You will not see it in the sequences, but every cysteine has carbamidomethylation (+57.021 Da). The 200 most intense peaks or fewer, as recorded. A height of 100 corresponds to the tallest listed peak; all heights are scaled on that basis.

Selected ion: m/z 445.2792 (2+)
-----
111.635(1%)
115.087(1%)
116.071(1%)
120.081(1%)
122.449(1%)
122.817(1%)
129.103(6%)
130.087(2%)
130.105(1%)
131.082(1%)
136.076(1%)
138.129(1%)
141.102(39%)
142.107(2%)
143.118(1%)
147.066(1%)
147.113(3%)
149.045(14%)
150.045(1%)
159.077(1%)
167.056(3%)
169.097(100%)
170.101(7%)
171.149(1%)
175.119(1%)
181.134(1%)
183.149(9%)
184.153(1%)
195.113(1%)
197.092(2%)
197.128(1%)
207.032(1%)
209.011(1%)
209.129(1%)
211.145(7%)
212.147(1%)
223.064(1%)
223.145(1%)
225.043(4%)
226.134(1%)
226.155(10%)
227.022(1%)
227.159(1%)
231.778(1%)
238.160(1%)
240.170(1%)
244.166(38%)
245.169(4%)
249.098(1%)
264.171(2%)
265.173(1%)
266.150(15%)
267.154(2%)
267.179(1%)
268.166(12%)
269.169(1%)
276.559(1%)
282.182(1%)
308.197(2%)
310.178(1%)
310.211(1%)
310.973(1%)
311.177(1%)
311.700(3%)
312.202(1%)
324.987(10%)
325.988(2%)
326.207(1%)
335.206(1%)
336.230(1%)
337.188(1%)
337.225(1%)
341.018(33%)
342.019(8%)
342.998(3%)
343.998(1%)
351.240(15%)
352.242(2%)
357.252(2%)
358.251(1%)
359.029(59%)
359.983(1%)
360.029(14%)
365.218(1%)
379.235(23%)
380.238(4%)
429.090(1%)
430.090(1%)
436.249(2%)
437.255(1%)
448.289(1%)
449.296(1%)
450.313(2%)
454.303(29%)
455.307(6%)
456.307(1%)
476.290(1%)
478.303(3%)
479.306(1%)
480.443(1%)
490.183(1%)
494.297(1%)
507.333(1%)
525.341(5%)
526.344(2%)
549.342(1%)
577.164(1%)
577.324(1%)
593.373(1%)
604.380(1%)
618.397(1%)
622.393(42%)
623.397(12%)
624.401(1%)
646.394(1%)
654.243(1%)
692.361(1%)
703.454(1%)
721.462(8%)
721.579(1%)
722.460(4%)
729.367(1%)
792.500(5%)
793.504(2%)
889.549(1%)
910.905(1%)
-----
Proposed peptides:
- PAVPAPLPK: near certain
Formula: C43H72N10O10; Error: +0.6 ppm; Intensity explained: 67%; Bonds covered: 8 of 8; Protein match: Hematopoietic lineage cell-specific protein (HCLS1, P14317); Order taken from the database: none
Ion assignments:
  129.103 y1-H2O
  130.087 y1-NH3
  130.105 y1-H2O M+1
  141.102 a2
  142.107 a2 M+1
  147.113 y1
  169.097 b2
  170.101 b2 M+1
  183.149 internal PL-CO
  184.153 internal PL-CO M+1
  197.128 internal VP
  211.145 internal PL
  212.147 internal PL M+1
  226.155 y2-H2O
  227.159 y2-H2O M+1
  240.170 a3
  244.166 y2
  245.169 y2 M+1
  266.150 internal PAP
  267.154 internal PAP M+1
  268.166 b3
  269.169 b3 M+1
  282.182 internal APL
  308.197 internal PLP
  311.700 y6²⁺
  312.202 y6²⁺ M+1
  337.225 a4
  357.252 y3
  365.218 b4
  379.235 internal PAPL
  380.238 internal PAPL M+1
  454.303 y4
  455.307 y4 M+1
  456.307 y4 M+2
  476.290 internal PAPLP
  525.341 y5
  526.344 y5 M+1
  618.397 a7
  622.393 y6
  623.397 y6 M+1
  624.401 y6 M+2
  646.394 b7
  721.462 y7
  722.460 y7 M+1
  792.500 y8
  793.504 y8 M+1
  889.549 precursor

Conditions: Organism(s): Homo sapiens. The technique used to fragment the peptides was HCD.